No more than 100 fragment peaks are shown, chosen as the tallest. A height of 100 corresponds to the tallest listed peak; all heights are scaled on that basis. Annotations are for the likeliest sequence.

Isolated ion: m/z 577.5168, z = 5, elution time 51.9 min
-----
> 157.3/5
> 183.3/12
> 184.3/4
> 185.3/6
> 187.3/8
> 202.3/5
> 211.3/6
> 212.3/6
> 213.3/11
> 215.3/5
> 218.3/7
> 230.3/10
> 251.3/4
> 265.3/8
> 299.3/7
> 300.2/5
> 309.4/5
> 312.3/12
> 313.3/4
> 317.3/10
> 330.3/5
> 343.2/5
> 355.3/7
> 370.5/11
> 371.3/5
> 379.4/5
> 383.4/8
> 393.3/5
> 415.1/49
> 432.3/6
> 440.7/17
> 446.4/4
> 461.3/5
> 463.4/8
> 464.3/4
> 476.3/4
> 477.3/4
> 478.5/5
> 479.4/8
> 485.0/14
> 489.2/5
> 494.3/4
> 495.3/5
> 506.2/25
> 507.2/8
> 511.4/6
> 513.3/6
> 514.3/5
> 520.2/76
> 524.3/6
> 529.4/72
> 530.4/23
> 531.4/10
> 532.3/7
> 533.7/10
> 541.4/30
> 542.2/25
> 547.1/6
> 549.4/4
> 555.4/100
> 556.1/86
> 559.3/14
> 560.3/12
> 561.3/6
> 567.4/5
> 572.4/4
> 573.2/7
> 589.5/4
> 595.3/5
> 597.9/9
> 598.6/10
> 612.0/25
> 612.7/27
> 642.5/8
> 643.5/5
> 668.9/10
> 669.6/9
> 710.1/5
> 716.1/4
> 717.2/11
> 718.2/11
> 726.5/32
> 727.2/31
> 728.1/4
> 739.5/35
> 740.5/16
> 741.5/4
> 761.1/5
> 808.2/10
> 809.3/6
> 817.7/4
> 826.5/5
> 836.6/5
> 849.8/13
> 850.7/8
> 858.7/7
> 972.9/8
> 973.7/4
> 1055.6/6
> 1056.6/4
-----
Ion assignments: b10(2+) at 555.4, b9(2+) at 520.2, y5 at 529.4, b7(2+) at 415.1, y7 at 739.5, b13(2+) at 726.5, b11(2+) at 612.0, y5 13C at 530.4, y7 13C at 740.5, b13(3+) at 485.0, y7(2+) or b6-H2O(2+) at 370.5, y13(2+) or b13-H2O(2+) at 717.2, y3 at 317.3, b12(2+) at 668.9, b14(2+) at 808.2, y5(2+) at 265.3, b8(2+) at 463.4, y6 at 642.5, y4 at 432.3, y8 at 826.5
Likeliest peptide: RRPPHLAPLALNDYTLDNSPIPDVAK
How sure: 0.99
Mods: none
Elemental formula: C129H207N37O38
Error: +2.5 ppm
Explained intensity: 43%
Cleavages seen: 14 of 25
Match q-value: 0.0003
Protein match: Uncharacterized protein (Tb06.28P18.1040, Q585M2)
Observed mass: 2882.548 Da

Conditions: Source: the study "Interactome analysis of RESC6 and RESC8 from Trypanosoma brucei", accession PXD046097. The sample analysed here came from Trypanosoma brucei. Experimental condition: strain: procyclic form 29-13; material: mitochondrial extract; extract: streptavidin pulldown of biotinylated proteins; genotype: RESC6-TurboID, RESC14 RNAi. Protein cleavage by trypsin. Mass spectrometer Orbitrap Fusion Lumos, fragmentation HCD. Expect fragment mass errors of up to 0.5 m/z.